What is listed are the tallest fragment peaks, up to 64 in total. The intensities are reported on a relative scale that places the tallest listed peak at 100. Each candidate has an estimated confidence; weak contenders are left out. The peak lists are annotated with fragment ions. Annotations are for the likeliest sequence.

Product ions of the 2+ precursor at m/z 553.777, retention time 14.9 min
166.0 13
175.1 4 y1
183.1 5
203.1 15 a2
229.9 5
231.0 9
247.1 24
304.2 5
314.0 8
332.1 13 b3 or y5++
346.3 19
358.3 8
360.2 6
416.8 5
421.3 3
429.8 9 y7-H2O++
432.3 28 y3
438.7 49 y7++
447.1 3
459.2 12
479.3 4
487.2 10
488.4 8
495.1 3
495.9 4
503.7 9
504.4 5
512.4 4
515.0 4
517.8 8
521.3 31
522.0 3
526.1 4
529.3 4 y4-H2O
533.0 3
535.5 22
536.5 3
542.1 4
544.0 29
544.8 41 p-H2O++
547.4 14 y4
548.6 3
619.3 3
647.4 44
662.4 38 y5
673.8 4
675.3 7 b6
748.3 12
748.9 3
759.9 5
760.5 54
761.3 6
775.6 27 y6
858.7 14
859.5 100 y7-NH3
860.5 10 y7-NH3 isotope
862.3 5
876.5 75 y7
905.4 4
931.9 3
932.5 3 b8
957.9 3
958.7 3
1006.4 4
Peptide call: MVTLDDKER
P(correct): 0.99
Monoisotopic mass: 1105.5438 Da | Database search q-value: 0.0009 | Protein's organism: Acetobacterium wieringae | Measured neutral mass: 1105.539 Da

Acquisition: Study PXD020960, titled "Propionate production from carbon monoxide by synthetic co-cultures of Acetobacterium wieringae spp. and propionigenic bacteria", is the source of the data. Species listed for the study: Acetobacterium wieringae and Anaerotignum neopropionicum DSM 3847. Sample details: strain: Acetobacterium wieringae strain JM + Anaerotignum neopropionicum DSM 3847; material: cell pellet; treatment: carbon monoxide with 20 mM acetate; medium: basal medium with 1 mM formate, 0.1 g/L yeast extract, 20 mM acetate, CO/N2/CO2 (50:30:20) headspace; time: day 4; extract: SDS lysate, in-gel trypsin digest; fraction: gel slice 1. Digested with trypsin. Fragment spectra were generated by CID and measured on LTQ Orbitrap. The fragment scans are low resolution (about ±0.5 m/z).